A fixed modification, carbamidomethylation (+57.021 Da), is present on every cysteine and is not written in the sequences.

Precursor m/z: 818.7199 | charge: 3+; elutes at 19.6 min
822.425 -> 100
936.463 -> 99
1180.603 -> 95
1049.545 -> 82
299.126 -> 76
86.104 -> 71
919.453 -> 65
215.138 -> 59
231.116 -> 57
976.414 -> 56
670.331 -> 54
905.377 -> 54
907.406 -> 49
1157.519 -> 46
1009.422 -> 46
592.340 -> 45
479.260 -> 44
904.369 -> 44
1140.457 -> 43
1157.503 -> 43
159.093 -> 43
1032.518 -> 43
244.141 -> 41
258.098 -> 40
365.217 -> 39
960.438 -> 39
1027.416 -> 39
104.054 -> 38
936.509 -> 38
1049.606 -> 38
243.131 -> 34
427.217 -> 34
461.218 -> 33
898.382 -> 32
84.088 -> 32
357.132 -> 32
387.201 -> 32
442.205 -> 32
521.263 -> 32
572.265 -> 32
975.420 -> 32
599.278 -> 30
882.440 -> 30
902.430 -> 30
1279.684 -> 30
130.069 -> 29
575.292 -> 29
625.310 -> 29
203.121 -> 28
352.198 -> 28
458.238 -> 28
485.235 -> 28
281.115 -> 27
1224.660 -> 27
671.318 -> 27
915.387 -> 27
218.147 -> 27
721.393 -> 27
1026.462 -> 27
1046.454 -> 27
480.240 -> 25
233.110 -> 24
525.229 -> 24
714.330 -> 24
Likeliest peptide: LENQNASWTMVMLNTEINFAK, probability 0.99
Molecular formula: C107H168N28O34S2
Theoretical neutral mass: 2453.1719 Da
Precursor error: -13.9 ppm
Observed mass: 2453.138 Da
Residues whose order the peaks leave open: L1-E2, N3-Q4, A6-M10, A20-K21
Matched peaks: y2 = 218.147, y3 = 365.217, y4 = 479.260, y5 = 592.340, y6 = 721.393, y7 = 822.425, y8 = 936.463, y9 = 1049.545, y10 = 1180.603, y11 = 1279.684, b2 = 243.131, b4 = 485.235, b5 = 599.278, y6-H2O²⁺ = 352.198, y8-NH3 = 919.453, y9-NH3 = 1032.518, b9-H2O = 1026.462, b10-H2O = 1157.503, a2 = 215.138, int(VMLN) = 458.238, imm M = 104.054, imm W = 159.093

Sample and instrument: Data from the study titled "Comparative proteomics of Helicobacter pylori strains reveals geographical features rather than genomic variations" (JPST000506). The sample: organism: Helicobacter pylori. Protein digestion was performed with trypsin.